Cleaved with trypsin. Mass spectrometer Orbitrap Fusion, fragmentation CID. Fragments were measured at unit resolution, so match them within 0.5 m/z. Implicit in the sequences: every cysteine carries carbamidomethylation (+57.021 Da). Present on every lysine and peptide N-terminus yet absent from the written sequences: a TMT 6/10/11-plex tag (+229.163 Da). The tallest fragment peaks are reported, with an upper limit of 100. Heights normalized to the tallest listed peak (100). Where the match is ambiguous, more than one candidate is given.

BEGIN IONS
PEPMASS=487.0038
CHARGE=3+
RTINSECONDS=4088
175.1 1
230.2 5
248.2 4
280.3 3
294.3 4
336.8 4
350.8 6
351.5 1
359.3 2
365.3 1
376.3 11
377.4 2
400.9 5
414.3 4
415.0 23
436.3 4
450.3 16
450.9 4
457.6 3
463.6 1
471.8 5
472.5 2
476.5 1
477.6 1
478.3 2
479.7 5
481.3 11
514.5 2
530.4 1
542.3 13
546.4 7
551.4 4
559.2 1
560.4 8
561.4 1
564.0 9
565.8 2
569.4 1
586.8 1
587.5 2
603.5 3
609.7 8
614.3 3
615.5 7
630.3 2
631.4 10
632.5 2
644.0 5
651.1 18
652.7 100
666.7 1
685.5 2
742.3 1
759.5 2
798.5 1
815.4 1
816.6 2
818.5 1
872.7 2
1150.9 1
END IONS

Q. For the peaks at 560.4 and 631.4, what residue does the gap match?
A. The residue matching the gap of 71.0 is alanine (A), residue mass 71.0.

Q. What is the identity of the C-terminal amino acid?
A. Lysine (K)

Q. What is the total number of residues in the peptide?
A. It contains 7 residues.

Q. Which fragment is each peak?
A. {"b1++": 294.3, "b2++": 350.8, "y1-NH3": 359.3, "y1": 376.3, "y1 13C": 377.4, "b3++": 415.0, "b4++": 450.3, "p-H2O+++": 481.3, "b6++ or y3-H2O": 542.3, "y3": 560.4, "y3 13C": 561.4, "b1": 587.5, "y4": 631.4, "y4 13C": 632.5, "y5": 759.5}

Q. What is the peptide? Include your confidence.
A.
  KLQAALK (confident)

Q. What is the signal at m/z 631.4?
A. m/z 631.4 is identified as y4, representing the last 4 residues (AALK), charge 1+.